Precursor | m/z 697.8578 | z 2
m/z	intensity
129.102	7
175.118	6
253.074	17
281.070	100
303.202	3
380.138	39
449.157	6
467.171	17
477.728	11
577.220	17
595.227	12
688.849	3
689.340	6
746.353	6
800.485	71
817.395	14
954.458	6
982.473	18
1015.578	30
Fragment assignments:
y3 +GVK	303.202
y8	800.485
y10 +SQ	1015.578
b2 +C(+39.99)H	281.070
b3 +V	380.138
b4 +S	467.171
b5 +Q	595.227
y1-18	129.102
b4-18	449.157
b5-18	577.220
a2	253.074
prec-18^2+	688.849
prec-17^2+	689.340
Assignment: C(+39.99)HVSQPTLSVGVK (40%)

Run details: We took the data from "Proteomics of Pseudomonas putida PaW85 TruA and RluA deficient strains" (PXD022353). Sample: Pseudomonas putida KT2440. Digestion of the proteins employed trypsin. Measurements were performed with LTQ Orbitrap XL as the instrument.